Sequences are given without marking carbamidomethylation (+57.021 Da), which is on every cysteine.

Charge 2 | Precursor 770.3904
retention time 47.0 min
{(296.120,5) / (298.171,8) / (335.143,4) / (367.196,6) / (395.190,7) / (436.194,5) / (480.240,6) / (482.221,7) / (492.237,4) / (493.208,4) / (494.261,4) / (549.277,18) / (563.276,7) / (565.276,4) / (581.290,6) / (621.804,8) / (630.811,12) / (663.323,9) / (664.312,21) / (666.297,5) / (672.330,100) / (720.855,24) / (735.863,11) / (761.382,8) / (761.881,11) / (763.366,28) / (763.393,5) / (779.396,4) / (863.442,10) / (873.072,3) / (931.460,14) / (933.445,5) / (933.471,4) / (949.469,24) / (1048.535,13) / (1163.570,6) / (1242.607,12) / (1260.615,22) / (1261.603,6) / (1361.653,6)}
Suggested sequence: VPTPN[-17.0265]VSVVDLTCR, favoured, 75%
Neutral mass: 1538.766 Da
Peak identities:
y12 2+	672.330
y6	763.366
y13 2+	720.855
y8	949.469
y4	549.277
y8-H2O	931.460
y9	1048.535
y11	1242.607
precursor-NH3 2+	761.881
y12-H2O 2+	663.323
y11 2+	621.804
precursor-H2O 2+	761.382
b3	298.171
int. TPN[-17.0265]V	395.190
int. PN[-17.0265]VSV	480.240
y3	436.194
int. TPN[-17.0265]	296.120
b5	492.237
y2	335.143

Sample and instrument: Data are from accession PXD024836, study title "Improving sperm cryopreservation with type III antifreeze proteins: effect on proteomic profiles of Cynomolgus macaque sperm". Sample conditions: organism: Macaca fascicularis; material: sperm. Cleaved with trypsin. The measurements were made on timsTOF Pro.